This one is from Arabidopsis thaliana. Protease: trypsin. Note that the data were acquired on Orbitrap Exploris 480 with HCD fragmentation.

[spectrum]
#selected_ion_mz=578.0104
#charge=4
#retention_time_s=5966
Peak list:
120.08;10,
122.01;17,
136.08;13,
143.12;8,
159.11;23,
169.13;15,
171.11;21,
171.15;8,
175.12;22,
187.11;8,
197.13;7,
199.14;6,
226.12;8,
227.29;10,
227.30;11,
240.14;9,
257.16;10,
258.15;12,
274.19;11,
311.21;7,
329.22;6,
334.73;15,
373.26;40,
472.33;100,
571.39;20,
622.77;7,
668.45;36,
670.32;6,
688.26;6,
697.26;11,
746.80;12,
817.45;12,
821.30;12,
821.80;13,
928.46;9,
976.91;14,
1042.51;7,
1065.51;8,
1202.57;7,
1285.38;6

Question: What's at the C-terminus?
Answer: R (arginine).

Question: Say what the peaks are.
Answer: 472.33 -> y4, 373.26 -> y3, 668.45 -> y6, 159.11 -> internal SV-CO, 175.12 -> y1, 171.11 -> b2, 571.39 -> y5, 334.73 -> y6²⁺, 169.13 -> internal PV-CO, 976.91 -> y16²⁺, 136.08 -> Imm-Y, 821.80 -> b14²⁺ 13C, 258.15 -> b3, 817.45 -> y7, 746.80 -> b13²⁺, 821.30 -> b14²⁺, 274.19 -> y2, 697.26 -> b12²⁺, 257.16 -> y2-NH3, 240.14 -> b3-H2O, 187.11 -> internal SV, 1065.51 -> y9, 143.12 -> a2, 171.15 -> internal VV-CO, 1202.57 -> y10, 622.77 -> b11²⁺, 197.13 -> internal PV, 670.32 -> y11²⁺, 688.26 -> b12-H2O²⁺, 199.14 -> internal VV

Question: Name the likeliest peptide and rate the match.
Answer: LGSVSDYC(+45.99)VHHC(+45.99)VC(+45.99)PVVVVR (confidence 99%)